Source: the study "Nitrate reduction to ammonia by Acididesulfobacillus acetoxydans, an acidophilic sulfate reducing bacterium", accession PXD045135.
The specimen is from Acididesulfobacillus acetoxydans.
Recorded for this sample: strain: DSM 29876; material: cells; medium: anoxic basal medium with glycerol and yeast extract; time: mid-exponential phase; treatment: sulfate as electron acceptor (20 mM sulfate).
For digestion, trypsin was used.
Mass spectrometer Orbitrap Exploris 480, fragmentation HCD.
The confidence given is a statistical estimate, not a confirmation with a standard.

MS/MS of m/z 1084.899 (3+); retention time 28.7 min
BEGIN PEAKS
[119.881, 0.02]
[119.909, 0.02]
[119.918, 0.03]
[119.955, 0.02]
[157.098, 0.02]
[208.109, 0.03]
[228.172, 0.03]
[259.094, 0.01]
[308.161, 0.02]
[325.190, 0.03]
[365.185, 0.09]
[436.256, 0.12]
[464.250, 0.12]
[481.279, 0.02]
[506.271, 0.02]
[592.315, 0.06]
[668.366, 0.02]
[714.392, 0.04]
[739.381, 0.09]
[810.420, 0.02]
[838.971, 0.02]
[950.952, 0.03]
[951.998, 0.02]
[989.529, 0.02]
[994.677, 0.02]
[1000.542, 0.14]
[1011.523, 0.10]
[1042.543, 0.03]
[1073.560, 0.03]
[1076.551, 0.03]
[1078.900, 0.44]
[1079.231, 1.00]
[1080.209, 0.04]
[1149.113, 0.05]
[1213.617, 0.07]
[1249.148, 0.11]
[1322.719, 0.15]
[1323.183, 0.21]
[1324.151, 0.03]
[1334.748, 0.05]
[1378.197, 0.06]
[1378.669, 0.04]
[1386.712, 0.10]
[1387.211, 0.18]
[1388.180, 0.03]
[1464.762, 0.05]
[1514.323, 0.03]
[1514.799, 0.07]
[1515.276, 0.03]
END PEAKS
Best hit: QPVGVQFAEEPAPPERGEPILPAEGSLAGGPR (confidence 90%)
Calculated mass: 3251.6575 Da
Cleavages seen: 11 of 31
From protein: Anthranilate synthase (DEACI_2586, A0A8S0XC57)
Position in protein: 265-296
Organism: Acididesulfobacillus acetoxydans
Neutral mass: 3251.675 Da
Order not fixed by the main ion series: Q1-V3, G4-V5, Q6-F7, E10-A12, P14-E15, R16-E18, P19-L21, P22-E24, G25-R32
What each peak is: int. VG = 157.098, b2-H2O = 208.109, int. EE = 259.094, b3-NH3 = 308.161, b3 = 325.190, b4-NH3 = 365.185, b5-NH3 = 464.250, b5 = 481.279, y11++ = 506.271, b6-NH3 = 592.315, y8 = 714.392, b7-NH3 = 739.381, b8-NH3 = 810.420, y17++ = 838.971, b18-H2O++ = 950.952, y19++ = 951.998, y20++ = 1000.542, y11 = 1011.523, precursor-H2O+++ = 1078.900, precursor-NH3+++ = 1079.231, y23++ = 1149.113, y24++ = 1213.617, y25++ = 1249.148, y14 = 1334.748, y27-NH3++ = 1378.197, y27++ = 1386.712, y27++ iso1 = 1387.211, y29++ = 1464.762